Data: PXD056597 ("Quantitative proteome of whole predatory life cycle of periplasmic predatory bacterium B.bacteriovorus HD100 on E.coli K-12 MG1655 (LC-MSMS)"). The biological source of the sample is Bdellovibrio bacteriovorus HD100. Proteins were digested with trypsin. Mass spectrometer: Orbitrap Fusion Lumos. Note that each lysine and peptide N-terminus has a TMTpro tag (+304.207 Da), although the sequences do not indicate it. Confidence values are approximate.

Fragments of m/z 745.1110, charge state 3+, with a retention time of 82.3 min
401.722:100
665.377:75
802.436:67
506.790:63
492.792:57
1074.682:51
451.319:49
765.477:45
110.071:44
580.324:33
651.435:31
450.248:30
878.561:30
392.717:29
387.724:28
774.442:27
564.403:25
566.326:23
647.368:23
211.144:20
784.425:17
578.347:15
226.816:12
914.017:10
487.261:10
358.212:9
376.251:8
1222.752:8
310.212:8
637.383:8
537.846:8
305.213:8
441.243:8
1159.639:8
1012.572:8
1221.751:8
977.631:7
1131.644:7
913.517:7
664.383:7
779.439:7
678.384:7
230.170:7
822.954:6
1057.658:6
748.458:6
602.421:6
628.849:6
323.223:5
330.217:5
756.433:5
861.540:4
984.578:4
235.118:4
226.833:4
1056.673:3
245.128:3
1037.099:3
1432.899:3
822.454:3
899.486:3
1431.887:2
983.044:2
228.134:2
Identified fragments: y(1) +K 451.319; y(2) +L 564.403; y(3) +S 651.435; y(4) +N 765.477; y(5) +L 878.561; y(6) +V 977.631; y(7) +P 1074.682; y(7)++ 537.846; y(8) +F 1221.751; y(10) +PL 1431.887; b(1) +A 376.251; b(3) +TT 578.347; b(4) +S 665.377; b(5) +H 802.436; b(5)++ 401.722; b(6) +P 899.486; b(6)++ 450.248; b(7) +L 1012.572; b(7)++ 506.790; b(8) +F 1159.639; b(8)++ 580.324; b(9)++ +P 628.849; b(10)++ +V 678.384; y(5)-NH3 861.540; y(7)-H2O 1056.673; y(7)-NH3 1057.658; b(4)-H2O 647.368; b(5)-H2O 784.425; b(5)-H2O++ 392.717; b(6)-H2O++ 441.243; a(4) 637.383; a(5) 774.442; a(7) 984.578; a(8) 1131.644; internal PL 211.144; internal LN 228.134; internal HP 235.118; internal FP 245.128; internal PVL 310.212; internal PLF 358.212; Imm-H 110.071; intact tag 305.213; y(8) M+1 1222.752; y(10) M+1 1432.899
Proposed sequence: ATTSHPLFPVLNSLK, 99%
Molecular formula: C91[13C]14H171N21[15N]4O27; Monoisotopic mass: 2232.3127 Da; Precursor error: -0.7 ppm; Explained intensity: 81%; Cleavages seen: 13 of 14; Protein match: Uncharacterized protein (Bd2212, Q6ML11); Precursor neutral mass: 2232.311 Da